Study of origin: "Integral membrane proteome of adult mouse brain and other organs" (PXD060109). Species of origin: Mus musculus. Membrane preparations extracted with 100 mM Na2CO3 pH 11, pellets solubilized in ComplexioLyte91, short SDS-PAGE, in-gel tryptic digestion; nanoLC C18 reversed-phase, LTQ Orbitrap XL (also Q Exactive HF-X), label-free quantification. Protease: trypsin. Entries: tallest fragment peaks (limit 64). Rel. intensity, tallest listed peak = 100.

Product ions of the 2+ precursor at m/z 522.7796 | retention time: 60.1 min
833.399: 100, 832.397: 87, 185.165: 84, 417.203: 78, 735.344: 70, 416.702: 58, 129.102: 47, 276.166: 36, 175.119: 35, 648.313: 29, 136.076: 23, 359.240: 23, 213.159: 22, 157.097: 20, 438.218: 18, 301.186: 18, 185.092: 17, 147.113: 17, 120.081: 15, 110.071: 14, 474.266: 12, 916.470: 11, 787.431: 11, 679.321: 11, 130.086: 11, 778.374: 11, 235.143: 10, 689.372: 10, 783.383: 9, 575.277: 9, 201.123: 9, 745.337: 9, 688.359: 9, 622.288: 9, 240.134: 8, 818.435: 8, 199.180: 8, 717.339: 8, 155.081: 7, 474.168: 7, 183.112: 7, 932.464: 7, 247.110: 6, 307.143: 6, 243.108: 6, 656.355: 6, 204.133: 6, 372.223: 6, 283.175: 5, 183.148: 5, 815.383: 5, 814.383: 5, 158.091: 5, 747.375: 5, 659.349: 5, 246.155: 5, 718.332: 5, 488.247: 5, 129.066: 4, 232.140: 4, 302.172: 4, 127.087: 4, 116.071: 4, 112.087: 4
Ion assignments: 175.119 y1; 246.155 y2; 359.240 y3; 474.266 y4; 648.313 y5; 735.344 y6; 832.397 y7; 416.702 y7 2+; 213.159 b2; 158.091 y1-NH3; 717.339 y6-H2O; 814.383 y7-H2O; 185.165 a2; 157.097 internal PS-CO; 185.092 internal PS; 474.168 internal PSC(+71.04)D; 112.087 immonium R-NH3; 815.383 y7-H2O isotope
Proposed peptides:
* VLPSC(+71.04)DLAR [good, 90%]
Precursor error: +1.2 ppm; Bond coverage: 7 of 8; From protein: Dehydrogenase/reductase SDR family member 1 (Dhrs1, Q99L04); Organism: Mus musculus; Observed mass: 1043.545 Da; Order not shown by the fragments: V1-L2